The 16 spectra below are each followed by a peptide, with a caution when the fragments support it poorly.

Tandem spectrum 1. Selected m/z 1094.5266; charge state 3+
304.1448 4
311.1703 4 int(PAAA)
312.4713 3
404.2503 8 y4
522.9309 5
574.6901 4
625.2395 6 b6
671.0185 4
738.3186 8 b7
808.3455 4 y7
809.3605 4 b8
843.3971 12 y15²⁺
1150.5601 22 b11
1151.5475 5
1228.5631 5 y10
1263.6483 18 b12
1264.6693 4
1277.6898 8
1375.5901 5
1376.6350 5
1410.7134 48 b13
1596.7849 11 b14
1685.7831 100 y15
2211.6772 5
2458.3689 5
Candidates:
* GMDPSHIALIDIFWPAAAFEKYEC[+57.0215]DSAVK [0.90]
Calculated mass: 3280.5573 Da
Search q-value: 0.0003
Residues whose order the peaks leave open: G1-H6, L9-D11, P15-F19, E20-Y22, E23-D25, S26-K29

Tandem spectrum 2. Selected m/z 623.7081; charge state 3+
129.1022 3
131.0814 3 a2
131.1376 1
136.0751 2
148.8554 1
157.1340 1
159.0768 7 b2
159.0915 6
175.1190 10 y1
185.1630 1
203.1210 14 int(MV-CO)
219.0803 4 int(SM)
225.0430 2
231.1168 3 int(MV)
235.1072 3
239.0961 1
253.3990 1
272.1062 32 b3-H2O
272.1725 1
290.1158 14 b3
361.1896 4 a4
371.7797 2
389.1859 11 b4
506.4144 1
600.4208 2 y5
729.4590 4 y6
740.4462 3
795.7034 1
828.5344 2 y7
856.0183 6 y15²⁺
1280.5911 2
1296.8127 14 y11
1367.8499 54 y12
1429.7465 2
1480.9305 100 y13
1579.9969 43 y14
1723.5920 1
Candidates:
* ASMVLAVNRVVEAIKIR [0.99]
Calculated mass: 1868.1030 Da
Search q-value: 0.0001
Residues whose order the peaks leave open: A1-S2, V7-V10, A13-I16

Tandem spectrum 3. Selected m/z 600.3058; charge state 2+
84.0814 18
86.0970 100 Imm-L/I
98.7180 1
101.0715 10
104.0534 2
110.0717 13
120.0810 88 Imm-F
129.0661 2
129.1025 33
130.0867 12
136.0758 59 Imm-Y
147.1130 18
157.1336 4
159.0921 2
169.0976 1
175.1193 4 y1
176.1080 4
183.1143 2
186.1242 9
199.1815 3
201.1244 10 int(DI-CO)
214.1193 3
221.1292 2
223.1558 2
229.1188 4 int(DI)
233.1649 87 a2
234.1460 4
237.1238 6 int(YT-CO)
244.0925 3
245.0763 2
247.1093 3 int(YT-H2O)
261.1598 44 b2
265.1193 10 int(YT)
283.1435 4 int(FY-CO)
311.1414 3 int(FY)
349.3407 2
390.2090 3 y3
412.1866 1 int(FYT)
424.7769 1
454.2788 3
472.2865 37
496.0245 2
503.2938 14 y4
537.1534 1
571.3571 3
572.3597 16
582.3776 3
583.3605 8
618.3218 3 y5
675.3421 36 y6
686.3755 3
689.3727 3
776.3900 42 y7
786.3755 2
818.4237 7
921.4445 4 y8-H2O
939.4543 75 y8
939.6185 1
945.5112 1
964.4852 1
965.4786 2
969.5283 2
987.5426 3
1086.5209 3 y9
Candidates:
* LFYTGDINTR [0.99]
Calculated mass: 1198.5982 Da
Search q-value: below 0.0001
Residues whose order the peaks leave open: N8-T9

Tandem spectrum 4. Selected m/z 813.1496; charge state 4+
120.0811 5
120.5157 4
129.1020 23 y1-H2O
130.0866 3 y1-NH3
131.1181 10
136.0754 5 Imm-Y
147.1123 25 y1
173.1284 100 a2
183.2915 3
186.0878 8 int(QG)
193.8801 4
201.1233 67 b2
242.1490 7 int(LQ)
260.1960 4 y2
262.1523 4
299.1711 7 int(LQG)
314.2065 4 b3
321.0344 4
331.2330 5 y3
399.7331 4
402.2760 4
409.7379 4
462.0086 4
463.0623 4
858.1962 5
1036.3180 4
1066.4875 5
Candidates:
* SLLQGLNAC[+57.0215]THMVVEYGDNDHHKVEAALK [0.60]
* anything else [0.40]

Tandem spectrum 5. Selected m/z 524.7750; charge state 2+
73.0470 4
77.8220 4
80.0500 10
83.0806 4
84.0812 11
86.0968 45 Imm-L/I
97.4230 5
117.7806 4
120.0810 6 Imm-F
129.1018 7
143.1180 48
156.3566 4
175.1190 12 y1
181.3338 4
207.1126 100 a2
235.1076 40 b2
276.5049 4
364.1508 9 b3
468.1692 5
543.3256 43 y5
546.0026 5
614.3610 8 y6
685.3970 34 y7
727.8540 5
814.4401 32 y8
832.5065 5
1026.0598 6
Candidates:
* SFEAAPGTIR [0.99]
Calculated mass: 1047.5349 Da
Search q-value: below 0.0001
Residues whose order the peaks leave open: S1-F2, P6-I9

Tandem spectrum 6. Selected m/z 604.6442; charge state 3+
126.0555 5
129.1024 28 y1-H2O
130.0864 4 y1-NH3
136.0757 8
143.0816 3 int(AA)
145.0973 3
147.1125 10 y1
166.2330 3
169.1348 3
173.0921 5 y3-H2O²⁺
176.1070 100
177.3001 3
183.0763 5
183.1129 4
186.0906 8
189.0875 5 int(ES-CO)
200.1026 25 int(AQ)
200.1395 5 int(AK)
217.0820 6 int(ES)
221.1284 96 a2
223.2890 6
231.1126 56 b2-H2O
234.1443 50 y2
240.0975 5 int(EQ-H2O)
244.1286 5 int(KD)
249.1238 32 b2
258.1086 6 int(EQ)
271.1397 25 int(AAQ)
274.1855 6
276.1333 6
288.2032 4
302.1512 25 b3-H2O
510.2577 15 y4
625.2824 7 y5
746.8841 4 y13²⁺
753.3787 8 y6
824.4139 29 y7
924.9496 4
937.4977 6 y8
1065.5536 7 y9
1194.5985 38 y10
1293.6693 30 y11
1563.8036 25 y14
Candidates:
* FTAAQVEQLAKDFESK [0.99]
Calculated mass: 1810.9101 Da
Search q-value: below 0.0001
Residues whose order the peaks leave open: F1-T2, A4-Q5, F13-E14

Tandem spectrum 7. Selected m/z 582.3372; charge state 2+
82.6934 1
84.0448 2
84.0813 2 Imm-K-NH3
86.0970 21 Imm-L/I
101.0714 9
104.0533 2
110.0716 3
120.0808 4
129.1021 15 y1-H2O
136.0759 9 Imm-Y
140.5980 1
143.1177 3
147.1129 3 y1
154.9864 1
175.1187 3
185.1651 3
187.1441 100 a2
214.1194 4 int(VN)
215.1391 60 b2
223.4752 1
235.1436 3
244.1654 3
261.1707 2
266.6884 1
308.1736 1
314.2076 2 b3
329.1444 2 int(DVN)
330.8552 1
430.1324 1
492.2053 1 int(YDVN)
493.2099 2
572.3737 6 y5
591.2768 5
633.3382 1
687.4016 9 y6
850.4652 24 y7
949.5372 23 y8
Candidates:
* TLVYDVNVIK [0.99]
Calculated mass: 1162.6598 Da
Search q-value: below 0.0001
Residues whose order the peaks leave open: T1-L2, V6-I9

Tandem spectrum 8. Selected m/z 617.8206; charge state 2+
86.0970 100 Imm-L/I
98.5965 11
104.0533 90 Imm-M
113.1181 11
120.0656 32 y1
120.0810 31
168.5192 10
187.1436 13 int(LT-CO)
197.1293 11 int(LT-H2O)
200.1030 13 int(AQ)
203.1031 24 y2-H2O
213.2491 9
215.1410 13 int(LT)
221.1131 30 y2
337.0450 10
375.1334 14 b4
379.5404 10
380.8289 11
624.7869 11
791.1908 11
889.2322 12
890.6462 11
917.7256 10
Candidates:
* GDMAQAILTLTT [0.90]
Calculated mass: 1233.6275 Da
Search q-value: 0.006
Residues whose order the peaks leave open: G1-A4, Q5-L10

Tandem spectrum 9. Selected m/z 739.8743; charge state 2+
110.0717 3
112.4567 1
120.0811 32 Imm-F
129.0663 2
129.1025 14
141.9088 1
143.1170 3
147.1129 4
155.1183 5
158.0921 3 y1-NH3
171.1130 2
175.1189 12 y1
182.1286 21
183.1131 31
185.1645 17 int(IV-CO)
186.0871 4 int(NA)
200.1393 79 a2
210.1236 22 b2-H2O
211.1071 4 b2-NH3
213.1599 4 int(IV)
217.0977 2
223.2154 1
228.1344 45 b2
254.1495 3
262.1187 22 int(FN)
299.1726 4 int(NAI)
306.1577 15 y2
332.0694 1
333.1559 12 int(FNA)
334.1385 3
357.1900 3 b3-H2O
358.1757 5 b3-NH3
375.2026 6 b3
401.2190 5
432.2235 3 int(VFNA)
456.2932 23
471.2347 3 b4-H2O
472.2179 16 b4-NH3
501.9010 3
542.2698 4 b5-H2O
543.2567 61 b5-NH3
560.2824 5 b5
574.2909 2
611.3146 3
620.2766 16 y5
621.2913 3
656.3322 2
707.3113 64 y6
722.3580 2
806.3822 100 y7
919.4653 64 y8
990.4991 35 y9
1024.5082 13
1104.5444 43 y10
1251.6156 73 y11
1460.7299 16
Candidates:
* QVFNAIVSGQEMR [0.99]
Calculated mass: 1477.7347 Da
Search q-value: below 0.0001
Residues whose order the peaks leave open: Q1-V2, G9-E11

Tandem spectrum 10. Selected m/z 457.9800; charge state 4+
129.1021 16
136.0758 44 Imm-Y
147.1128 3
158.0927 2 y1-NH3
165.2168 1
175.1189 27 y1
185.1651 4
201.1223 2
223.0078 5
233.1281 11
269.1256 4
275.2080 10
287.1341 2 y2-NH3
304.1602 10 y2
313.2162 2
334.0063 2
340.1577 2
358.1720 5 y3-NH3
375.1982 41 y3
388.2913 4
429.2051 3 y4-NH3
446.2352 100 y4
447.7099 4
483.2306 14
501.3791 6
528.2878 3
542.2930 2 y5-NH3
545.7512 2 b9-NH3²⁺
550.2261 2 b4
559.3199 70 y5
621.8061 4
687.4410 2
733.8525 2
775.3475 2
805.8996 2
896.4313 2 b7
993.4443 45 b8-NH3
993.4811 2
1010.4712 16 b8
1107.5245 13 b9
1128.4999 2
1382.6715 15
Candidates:
* DYRDKFANPYLAAER [0.99]
Calculated mass: 1827.8904 Da
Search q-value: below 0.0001
Residues whose order the peaks leave open: D1-D4, K5-A7

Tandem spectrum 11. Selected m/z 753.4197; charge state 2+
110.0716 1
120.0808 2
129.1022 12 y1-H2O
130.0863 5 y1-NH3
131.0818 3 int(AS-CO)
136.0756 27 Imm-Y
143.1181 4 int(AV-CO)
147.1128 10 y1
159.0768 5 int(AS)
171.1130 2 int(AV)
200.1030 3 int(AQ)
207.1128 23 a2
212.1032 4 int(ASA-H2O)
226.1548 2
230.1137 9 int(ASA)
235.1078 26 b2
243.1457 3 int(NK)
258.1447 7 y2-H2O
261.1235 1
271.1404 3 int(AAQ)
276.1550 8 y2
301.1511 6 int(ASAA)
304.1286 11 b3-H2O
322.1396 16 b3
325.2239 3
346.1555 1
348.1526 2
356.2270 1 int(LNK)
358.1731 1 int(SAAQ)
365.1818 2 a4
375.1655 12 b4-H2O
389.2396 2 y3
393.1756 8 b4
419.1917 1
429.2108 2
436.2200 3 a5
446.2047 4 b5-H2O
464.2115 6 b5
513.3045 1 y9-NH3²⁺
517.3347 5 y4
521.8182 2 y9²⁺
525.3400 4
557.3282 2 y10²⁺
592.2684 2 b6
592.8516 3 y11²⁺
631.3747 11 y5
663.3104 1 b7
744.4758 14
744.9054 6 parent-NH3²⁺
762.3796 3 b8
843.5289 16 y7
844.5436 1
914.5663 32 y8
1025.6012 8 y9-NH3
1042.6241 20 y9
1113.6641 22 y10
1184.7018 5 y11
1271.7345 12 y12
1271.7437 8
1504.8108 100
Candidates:
* YASAAQAVLNKIEK [0.99]
Calculated mass: 1504.8249 Da
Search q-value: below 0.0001
Residues whose order the peaks leave open: Y1-A2

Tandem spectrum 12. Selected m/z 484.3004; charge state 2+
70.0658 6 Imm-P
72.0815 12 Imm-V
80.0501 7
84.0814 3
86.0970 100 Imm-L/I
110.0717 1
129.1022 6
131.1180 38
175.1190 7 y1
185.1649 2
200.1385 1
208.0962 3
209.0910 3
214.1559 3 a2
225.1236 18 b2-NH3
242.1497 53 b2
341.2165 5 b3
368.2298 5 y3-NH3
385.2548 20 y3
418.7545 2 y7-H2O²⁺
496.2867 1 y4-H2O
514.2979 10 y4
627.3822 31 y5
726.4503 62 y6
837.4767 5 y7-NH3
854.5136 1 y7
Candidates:
* LQVIEPLR [0.99]
Calculated mass: 966.5862 Da
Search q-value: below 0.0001
Residues whose order the peaks leave open: P6-L7

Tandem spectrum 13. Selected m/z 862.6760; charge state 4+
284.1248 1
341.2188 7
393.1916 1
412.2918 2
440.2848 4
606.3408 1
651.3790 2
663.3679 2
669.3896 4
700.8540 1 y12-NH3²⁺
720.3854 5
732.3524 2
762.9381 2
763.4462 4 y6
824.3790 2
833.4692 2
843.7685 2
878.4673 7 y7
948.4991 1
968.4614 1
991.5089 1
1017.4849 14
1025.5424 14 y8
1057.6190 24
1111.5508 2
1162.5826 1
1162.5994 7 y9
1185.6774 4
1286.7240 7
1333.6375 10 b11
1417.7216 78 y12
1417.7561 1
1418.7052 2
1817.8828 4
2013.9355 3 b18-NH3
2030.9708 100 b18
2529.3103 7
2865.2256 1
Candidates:
* RFGNNQTFRPDEPSVAVDPGTHFDNVVYLR [0.60]
* anything else [0.40]

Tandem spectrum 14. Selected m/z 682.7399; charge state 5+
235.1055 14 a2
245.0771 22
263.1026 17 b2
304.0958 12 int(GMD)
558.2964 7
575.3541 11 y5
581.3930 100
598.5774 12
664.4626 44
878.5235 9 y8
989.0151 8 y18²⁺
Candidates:
* FDVAGIGMDEIDAVVLSHAHMDHAGFVPALFK [0.60]
* anything else [0.40]

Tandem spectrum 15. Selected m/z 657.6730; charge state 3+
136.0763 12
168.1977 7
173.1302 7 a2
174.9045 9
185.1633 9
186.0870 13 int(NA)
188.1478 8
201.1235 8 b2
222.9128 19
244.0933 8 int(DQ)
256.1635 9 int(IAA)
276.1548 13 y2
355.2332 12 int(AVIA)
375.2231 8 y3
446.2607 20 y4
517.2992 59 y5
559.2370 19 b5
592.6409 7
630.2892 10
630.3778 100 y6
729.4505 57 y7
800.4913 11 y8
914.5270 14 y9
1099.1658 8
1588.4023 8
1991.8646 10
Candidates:
* LSDDQLAENANAVIAAVEK [0.99]
Calculated mass: 1969.9956 Da
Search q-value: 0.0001
Residues whose order the peaks leave open: L1-S2, D3-Q5, L6-A10, E18-K19

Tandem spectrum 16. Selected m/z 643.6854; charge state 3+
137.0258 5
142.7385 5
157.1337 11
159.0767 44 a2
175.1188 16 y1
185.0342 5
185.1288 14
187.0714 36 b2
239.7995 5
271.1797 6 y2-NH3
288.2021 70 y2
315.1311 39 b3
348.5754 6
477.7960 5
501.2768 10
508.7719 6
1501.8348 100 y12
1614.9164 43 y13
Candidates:
* DAQITEKLNTRLEEIR [0.90]
Calculated mass: 1928.0327 Da
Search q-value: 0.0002
Residues whose order the peaks leave open: D1-A2, T5-E14

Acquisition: Species: Nitrososphaera viennensis EN76. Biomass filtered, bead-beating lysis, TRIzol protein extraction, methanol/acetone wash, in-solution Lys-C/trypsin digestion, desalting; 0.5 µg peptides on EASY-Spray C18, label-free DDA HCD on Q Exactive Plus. Enzyme: trypsin. Run on Q Exactive Plus. Note that fragments of known charge are reported as if singly charged.